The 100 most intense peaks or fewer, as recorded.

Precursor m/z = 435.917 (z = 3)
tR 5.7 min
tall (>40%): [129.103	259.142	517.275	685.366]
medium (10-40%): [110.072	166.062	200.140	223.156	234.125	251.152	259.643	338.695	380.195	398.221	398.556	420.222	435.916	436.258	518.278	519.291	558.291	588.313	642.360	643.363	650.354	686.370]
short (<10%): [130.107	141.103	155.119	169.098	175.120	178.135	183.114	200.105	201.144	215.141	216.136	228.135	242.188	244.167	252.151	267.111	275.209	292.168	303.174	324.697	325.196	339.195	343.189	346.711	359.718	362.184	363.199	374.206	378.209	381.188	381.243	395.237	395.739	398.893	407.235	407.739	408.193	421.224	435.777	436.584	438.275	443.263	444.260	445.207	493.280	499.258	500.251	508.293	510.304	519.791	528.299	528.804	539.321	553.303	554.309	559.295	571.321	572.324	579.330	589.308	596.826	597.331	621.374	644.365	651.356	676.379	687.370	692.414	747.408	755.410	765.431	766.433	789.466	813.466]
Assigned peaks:
110.072 → immonium H
141.103 → internal PA-28
169.098 → internal PA
175.120 → y1
223.156 → a2
242.188 → internal LK
251.152 → b2
259.142 → y5^2
259.643 → y5^2 M+1
267.111 → internal HE
343.189 → y7^2
359.718 → b6^2
362.184 → b3-18
363.199 → y3
380.195 → b3
395.237 → b7^2
395.739 → b7^2 M+1
398.221 → y11^3
398.556 → y11^3 M+1
398.893 → y11^3 M+2
407.235 → y8^2
407.739 → y8^2 M+1
420.222 → y4
421.224 → y4 M+1
435.916 → precursor^3
493.280 → b4
500.251 → y5-17
508.293 → internal HELK
517.275 → y5
518.278 → y5 M+1
519.291 → y10-18^2
519.791 → y10-18^2 M+1
528.299 → y10^2
528.804 → y10^2 M+1
588.313 → y6
596.826 → y11^2
597.331 → y11^2 M+1
621.374 → b5
685.366 → y7
686.370 → y7 M+1
687.370 → y7 M+2
789.466 → b7
813.466 → y8
Putative peptide: LHELKPAPGSTR
Posterior probability: 99%
PTMs: none
Molecular formula: C57H96N18O17
Monoisotopic mass: 1304.7201 Da
Share of listed intensity explained: 63%
Backbone bonds with an ion: 10 of 11
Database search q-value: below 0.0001
Protein: Large ribosomal subunit protein uL15 (rplO, A0A8S0X3J8)
Location: 3-14
Taxon: Acididesulfobacillus acetoxydans
Precursor neutral mass: 1304.729 Da
Probably mixed in: SKIDGGPPDYKK, 3+, precursor 435.57. Ions: b2 216.136, y2 275.209, y3 438.275, y4 553.303, b6 558.291, y5 650.354, y6 747.408

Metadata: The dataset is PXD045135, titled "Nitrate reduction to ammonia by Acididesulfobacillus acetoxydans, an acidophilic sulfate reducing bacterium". Sampled organism(s): Acididesulfobacillus acetoxydans. Recorded for this sample: strain: DSM 29876; material: cells; medium: anoxic basal medium with glycerol and yeast extract; time: mid-exponential phase; treatment: sulfate as electron acceptor (20 mM sulfate). Protease: trypsin. Tandem mass spectra were obtained on Orbitrap Exploris 480 by means of HCD fragmentation.